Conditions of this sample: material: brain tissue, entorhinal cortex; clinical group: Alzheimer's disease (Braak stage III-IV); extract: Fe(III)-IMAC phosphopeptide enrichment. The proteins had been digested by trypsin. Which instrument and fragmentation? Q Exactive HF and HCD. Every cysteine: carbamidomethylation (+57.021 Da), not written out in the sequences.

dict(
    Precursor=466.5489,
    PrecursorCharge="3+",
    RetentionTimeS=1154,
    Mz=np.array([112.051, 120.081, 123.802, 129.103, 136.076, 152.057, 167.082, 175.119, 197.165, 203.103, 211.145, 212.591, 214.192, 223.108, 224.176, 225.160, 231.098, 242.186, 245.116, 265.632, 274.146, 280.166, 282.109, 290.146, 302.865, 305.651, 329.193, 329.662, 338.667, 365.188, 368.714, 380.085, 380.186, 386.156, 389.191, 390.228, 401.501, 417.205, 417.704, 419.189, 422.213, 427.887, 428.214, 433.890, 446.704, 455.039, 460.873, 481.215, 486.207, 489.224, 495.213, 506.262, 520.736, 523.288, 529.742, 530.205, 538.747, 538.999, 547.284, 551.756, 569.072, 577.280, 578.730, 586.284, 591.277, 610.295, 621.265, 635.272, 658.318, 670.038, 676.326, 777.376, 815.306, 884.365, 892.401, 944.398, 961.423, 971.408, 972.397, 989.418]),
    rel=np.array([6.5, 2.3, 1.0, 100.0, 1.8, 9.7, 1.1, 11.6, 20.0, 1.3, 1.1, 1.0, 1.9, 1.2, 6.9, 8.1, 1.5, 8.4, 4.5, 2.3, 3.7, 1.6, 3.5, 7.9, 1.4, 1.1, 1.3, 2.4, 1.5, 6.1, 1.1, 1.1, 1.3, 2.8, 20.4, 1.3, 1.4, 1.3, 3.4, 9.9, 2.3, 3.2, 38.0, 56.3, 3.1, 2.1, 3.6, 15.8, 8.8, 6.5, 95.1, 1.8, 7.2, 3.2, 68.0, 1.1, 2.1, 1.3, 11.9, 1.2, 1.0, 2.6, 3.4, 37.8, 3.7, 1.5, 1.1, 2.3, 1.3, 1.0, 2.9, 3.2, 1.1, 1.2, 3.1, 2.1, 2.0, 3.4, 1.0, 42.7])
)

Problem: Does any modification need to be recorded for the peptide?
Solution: Yes, the peptide carries phosphorylation on S4.

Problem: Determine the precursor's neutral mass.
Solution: Applying (m/z − 1.00728) × 3 yields 1396.625 Da.

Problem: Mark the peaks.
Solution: 529.742 y9-H3PO4 2+ | 433.890 prec-H3PO4 3+ | 586.284 y10-H3PO4 2+ | 389.191 y6 2+ | 547.284 y4 | 175.119 y1 | 419.189 y3 | 242.186 b2 | 225.160 b2-NH3 | 290.146 y2 | 224.176 b2-H2O | 274.146 y4 2+ | 460.873 prec-NH3 3+ | 578.730 y9 2+ | 523.288 b5-H3PO4 | 777.376 y6 | 446.704 y7 2+ | 892.401 y7 | 676.326 y5 | 386.156 y9 3+ | 329.662 y5-H2O 2+ | 635.272 y10 2+ | 265.632 y4-NH3 2+ | 214.192 a2 | 231.098 internal-TE | 338.667 y5 2+ | 380.186 y6-H2O 2+ | 203.103 internal-TE-CO | 658.318 y5-H2O | 211.145 internal-LP | 380.085 internal-PS(ph)D | 621.265 b5 | 530.205 y8 2+

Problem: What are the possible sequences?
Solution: KLPS(ph)DTEKEDR
Estimated probability: 0.99